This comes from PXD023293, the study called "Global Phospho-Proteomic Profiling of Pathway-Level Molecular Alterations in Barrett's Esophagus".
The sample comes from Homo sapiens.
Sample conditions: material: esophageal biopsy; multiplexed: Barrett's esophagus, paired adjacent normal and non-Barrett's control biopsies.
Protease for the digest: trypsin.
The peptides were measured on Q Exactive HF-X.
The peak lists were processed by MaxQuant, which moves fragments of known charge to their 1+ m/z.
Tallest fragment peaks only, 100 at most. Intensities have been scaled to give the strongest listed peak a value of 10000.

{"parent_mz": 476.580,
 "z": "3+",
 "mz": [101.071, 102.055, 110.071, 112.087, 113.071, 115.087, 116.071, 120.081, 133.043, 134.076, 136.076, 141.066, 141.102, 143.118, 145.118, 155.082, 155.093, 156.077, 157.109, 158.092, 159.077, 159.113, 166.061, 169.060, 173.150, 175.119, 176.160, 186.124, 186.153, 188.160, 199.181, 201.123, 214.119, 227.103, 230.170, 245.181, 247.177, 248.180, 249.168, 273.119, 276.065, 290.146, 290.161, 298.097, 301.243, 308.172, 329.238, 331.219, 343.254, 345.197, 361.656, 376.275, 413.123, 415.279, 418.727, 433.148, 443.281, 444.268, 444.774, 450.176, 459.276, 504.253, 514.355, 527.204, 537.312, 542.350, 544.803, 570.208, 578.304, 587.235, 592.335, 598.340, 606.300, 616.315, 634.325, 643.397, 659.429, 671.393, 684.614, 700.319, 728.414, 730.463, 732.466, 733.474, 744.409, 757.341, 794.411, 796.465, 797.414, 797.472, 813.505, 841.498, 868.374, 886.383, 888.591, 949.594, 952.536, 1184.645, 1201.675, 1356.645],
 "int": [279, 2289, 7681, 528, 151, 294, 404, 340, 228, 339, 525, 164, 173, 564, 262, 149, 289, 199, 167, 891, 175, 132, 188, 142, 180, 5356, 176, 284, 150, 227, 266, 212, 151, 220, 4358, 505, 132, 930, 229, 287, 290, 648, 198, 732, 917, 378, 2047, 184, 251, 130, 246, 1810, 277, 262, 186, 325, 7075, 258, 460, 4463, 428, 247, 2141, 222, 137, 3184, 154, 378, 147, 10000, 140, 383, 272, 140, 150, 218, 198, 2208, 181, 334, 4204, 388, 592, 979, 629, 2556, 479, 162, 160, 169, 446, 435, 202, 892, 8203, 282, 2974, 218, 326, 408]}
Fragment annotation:
* 175.119 = y1 +R
* 290.146 = y2 +D
* 450.176 = y3 +C(cam)
* 587.235 = y4 +H
* 700.319 = y5 +I
* 757.341 = y6 +G
* 886.383 = y7 +E
* 329.238 = b1 +(tmt)-V
* 443.281 = b2 +N
* 542.350 = b3 +V
* 671.393 = b4 +E
* 728.414 = b5 +G
* 841.498 = b6 +I
* 157.109 = y1-18
* 158.092 = y1-17
* 273.119 = y2-17
* 433.148 = y3-17
* 570.208 = y4-17
* 868.374 = y7-18
* 301.243 = a1
* 514.355 = a3
* 643.397 = a4
* 813.505 = a6
* 186.124 = internal NV-28
* 214.119 = internal NV
* 276.065 = internal C(cam)D
* 298.097 = internal HC(cam)
* 308.172 = internal GIH
* 413.123 = internal HC(cam)D
* 102.055 = imm. E
* 110.071 = imm. H
* 112.087 = imm. R-17
* 133.043 = imm. C(cam)
* 230.170 = cleaved tag
Best match: (tmt)-VNVEGIHC(cam)DR [very high]
Theoretical neutral mass: 1426.7190 Da
Matched intensity: 68%
Bond coverage: 9 of 9
Protein match: Laminin subunit alpha-2 (LAMA2, P24043)
Location: 1138-1147